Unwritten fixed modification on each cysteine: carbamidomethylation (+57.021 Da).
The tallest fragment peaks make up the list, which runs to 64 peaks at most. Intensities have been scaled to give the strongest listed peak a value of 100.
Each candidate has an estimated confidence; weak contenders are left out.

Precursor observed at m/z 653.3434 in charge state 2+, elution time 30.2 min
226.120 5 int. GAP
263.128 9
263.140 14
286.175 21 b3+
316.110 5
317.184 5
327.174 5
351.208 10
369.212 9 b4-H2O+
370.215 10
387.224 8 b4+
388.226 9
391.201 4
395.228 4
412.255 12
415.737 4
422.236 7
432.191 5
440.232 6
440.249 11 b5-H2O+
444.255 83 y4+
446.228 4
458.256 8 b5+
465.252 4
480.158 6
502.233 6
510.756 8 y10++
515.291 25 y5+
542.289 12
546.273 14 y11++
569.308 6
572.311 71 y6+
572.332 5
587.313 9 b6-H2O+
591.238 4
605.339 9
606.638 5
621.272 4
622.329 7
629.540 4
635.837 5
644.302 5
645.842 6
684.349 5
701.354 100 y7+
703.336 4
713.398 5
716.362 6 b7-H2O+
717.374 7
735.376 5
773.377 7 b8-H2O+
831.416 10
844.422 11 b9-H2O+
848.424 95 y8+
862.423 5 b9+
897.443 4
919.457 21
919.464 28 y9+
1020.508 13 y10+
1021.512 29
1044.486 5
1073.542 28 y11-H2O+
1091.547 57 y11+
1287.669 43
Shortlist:
* TLATAFEGAPATR: 0.99
PTMs: none
Chemical formula: C57H92N16O19
Mass error: -0.2 ppm
Backbone bonds with an ion: 8 of 12
Protein match: TetR-family transcriptional regulator (CCNA_00959, A0A0H3C519)
Protein's organism: Caulobacter vibrioides
Observed mass: 1304.672 Da
Stretches of unproven order: T1-L2, P10-R13

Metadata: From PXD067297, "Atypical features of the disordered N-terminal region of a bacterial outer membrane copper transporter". The sample derives from Caulobacter vibrioides NA1000. Sample conditions: strain: NA1000; medium: PYE. Digestion enzyme: trypsin. Mass spectrometer used: timsTOF Pro.